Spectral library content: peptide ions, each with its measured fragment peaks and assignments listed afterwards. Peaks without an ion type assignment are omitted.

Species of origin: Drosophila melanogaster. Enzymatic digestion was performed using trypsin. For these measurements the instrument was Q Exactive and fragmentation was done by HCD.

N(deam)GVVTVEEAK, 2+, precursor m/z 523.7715
102.06 89 "imm. E"
129.10 393 "y1-H2O"
130.09 124 "y1-NH3"
145.06 115 "a2"
147.11 271 "y1"
157.10 54 "int GV"
171.15 141 "int VV-CO"
173.06 247 "b2"
199.14 65 "int VV"
200.14 54 "y2-H2O"
201.12 234 "y2-NH3"
218.15 375 "y2"
229.12 74 "int VE"
241.08 55 "int EE-H2O"
244.13 443 "a3"
256.16 119 "int GVV"
259.09 89 "int EE"
272.12 551 "b3"
312.12 34 "int EEA-H2O"
329.18 187 "y3-H2O"
330.13 79 "int EEA"
330.17 94 "y3-NH3"
343.20 98 "a4"
347.19 171 "y3"
358.16 79 "int VEE"
371.19 49 "b4"
454.23 43 "b5-H2O"
458.23 130 "y4-H2O"
459.21 121 "y4-NH3"
476.23 284 "y4"
558.28 45 "y5-NH3"
575.30 267 "y5"
676.35 999 "y6"
757.41 53 "y7-H2O"
775.42 615 "y7"
874.48 36 "y8"
Confidence in the match: high

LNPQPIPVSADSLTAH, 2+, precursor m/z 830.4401
101.07 164 "imm. Q"
110.07 199 "imm. H"
156.08 360 "y1"
200.14 787 "a2"
211.11 121 "b2-NH3"
228.13 610 "b2"
323.17 128 "int PQP"
325.19 106 "b3"
328.16 145 "y3"
339.20 65 "int QPI"
340.16 127 "int NPQ"
407.27 55 "int PIPV"
453.25 72 "b4"
470.23 201 "int PVSAD"
499.25 220 "y10(2+)"
528.28 189 "y5"
557.26 78 "int PVSADS"
643.30 75 "y6"
659.35 58 "y13-H2O(2+)"
714.35 62 "y7"
801.37 212 "y8"
979.48 93 "y10-H2O"
997.49 999 "y10"
1189.62 65 "y12-H2O"
1207.63 755 "y12"
Confidence in the match: high

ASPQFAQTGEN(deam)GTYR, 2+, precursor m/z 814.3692
101.07 143 "imm. Q"
120.08 119 "imm. F"
131.08 27 "a2"
136.08 106 "imm. Y"
175.12 271 "y1"
185.09 49 "int SP"
198.12 187 "int PQ-CO"
226.12 999 "int PQ"
228.13 46 "a3"
373.19 270 "int PQF"
384.19 28 "b4"
444.23 134 "int PQFA"
496.25 598 "y4"
531.25 80 "b5"
572.28 60 "int PQFAQ"
593.26 52 "y5-H2O"
594.25 52 "y5-NH3"
611.28 235 "y5"
726.33 63 "y13-H2O(2+)"
726.83 129 "y13-NH3(2+)"
735.34 296 "y13(2+)"
740.31 60 "y6"
797.34 300 "y7"
898.39 383 "y8"
1008.43 50 "y9-H2O"
1009.43 125 "y9-NH3"
1026.45 260 "y9"
1079.46 55 "y10-H2O"
1097.49 529 "y10"
1226.53 82 "y11-H2O"
1227.52 100 "y11-NH3"
1244.56 460 "y11"
1355.58 76 "y12-NH3"
1372.60 56 "y12"
Confidence in the match: high